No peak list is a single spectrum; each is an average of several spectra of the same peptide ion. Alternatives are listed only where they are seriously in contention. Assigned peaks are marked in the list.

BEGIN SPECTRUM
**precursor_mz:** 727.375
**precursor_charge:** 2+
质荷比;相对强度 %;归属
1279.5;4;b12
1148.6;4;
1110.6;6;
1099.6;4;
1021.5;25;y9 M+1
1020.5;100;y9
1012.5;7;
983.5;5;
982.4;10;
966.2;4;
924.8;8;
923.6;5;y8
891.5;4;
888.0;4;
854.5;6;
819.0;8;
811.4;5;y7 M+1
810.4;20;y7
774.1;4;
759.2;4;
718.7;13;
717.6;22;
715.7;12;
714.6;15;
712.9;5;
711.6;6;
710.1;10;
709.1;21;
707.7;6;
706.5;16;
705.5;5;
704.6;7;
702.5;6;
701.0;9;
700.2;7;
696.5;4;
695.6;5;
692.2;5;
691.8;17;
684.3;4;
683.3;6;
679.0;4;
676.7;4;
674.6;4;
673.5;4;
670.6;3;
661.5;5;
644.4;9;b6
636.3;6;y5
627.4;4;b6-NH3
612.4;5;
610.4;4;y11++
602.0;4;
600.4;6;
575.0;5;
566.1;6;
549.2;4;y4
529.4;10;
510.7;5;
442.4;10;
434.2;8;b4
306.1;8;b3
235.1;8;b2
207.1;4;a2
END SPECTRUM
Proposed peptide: SFAQPISSSFLNR
How sure: confident
PTMs: none; Elemental formula: C65H100N18O20; Matched intensity: 38%; Protein match: Amino-acid acetyltransferase, mitochondrial (arg6, O94330)

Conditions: Material from Schizosaccharomyces pombe was analysed. Fragmentation by CID. Expect fragment mass errors of up to 0.5 m/z.